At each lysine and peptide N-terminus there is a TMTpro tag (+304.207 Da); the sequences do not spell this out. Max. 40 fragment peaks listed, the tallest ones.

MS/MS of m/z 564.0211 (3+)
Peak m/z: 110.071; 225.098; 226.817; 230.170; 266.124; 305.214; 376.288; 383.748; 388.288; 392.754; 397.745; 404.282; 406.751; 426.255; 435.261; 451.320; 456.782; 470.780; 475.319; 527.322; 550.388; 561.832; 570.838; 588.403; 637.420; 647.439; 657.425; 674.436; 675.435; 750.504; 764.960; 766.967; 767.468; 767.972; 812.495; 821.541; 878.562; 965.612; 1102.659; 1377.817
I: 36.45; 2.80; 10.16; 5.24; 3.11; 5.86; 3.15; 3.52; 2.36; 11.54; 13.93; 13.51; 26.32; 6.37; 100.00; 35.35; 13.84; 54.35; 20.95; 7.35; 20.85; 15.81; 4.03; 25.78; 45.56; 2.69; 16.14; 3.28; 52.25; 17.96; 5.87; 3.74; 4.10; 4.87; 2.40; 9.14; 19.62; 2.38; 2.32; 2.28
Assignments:
451.320 y1
550.388 y2
637.420 y3
750.504 y4
821.541 y5
878.562 y6
1102.659 y8
404.282 b1
475.319 b2
588.403 b3
675.435 b4
812.495 b5
406.751 b5++
435.261 b6++
470.780 b7++
527.322 b8++
570.838 b9++
657.425 b4-H2O
397.745 b5-H2O++
426.255 b6-H2O++
561.832 b9-H2O++
376.288 a1
647.439 a4
225.098 int SH
266.124 int HGA
110.071 imm. H
305.214 intact tag
Potential peptides: {"VAISHGALSVK": "confident, 99%"}
Modifications: only the fixed ones; Chemical formula: C64[13C]14H134N16[15N]4O20; Precursor mass error: -1.2 ppm; Cleavages seen: 10 of 10; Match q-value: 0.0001; From protein: Flagellar P-ring protein (flgI, Q6MQD7); Organism: Bdellovibrio bacteriovorus

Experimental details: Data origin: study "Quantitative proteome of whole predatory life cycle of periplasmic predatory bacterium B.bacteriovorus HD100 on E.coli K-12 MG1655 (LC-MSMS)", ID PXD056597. The sample was prepared from Bdellovibrio bacteriovorus HD100. Proteins were proteolysed with trypsin. What were the spectra measured on? Orbitrap Fusion Lumos.